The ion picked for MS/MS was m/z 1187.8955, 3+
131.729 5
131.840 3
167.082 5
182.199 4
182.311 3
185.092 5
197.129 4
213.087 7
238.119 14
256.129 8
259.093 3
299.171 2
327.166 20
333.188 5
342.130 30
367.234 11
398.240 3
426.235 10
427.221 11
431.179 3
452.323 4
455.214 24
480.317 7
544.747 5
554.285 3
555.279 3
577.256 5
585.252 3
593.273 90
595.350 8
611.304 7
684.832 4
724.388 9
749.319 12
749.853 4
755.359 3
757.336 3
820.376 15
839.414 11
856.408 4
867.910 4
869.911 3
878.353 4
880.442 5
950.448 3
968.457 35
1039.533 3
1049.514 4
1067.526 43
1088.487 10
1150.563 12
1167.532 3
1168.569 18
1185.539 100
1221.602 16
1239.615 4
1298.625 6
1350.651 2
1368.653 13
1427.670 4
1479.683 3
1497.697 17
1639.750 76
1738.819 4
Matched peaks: 333.188 is y3, 577.256 is y5, 878.353 is y8, 1088.487 is y10, 544.747 is y10^2+, 1185.539 is y11, 593.273 is y11^2+, 1298.625 is y12, 1427.670 is y13, 1639.750 is y15, 820.376 is y15^2+, 1738.819 is y16, 869.911 is y16^2+, 197.129 is b2, 367.234 is b4, 480.317 is b5, 595.350 is b6, 724.388 is b7, 839.414 is b8, 968.457 is b9, 1067.526 is b10, 1168.569 is b11, 1239.615 is b12, 1368.653 is b13, 1497.697 is b14, 1167.532 is y11-18, 950.448 is b9-18, 1049.514 is b10-18, 1150.563 is b11-18, 1221.602 is b12-18, 1350.651 is b13-18, 1479.683 is b14-18, 452.323 is a5, 1039.533 is a10, 167.082 is internal PS-18, 185.092 is internal PS, 213.087 is internal PD, 238.119 is internal PSA-18, 256.129 is internal PSA, 259.093 is internal EE, 327.166 is internal PSAA, 342.130 is internal PDE, 426.235 is internal PSAAV, 431.179 is internal TAEE, 455.214 is internal PDEI
Candidate sequences:
- (+26)-LGLGIDEDEVTAEEPSAAVPDEIPPLEGDEDASR, probable
Modifications: an acetaldehyde adduct on the N-terminus
Theoretical neutral mass: 3560.6530 Da
Source protein: Heat shock protein HSP 90-beta (Hsp90ab1, P11499)
Neutral mass: 3560.665 Da
Order not shown by the fragments: L1-G2, L3-G4, P15-A18, P20-D21, P25-L26, E27-D29, E30-D31, A32-R34

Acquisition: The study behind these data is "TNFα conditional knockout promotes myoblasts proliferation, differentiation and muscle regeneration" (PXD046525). Organism(s): Mus musculus. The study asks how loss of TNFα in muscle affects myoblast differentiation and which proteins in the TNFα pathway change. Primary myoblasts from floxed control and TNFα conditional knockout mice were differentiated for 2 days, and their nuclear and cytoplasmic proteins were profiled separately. Digested with trypsin. Instrument: Orbitrap Exploris 480 (fragmentation by HCD).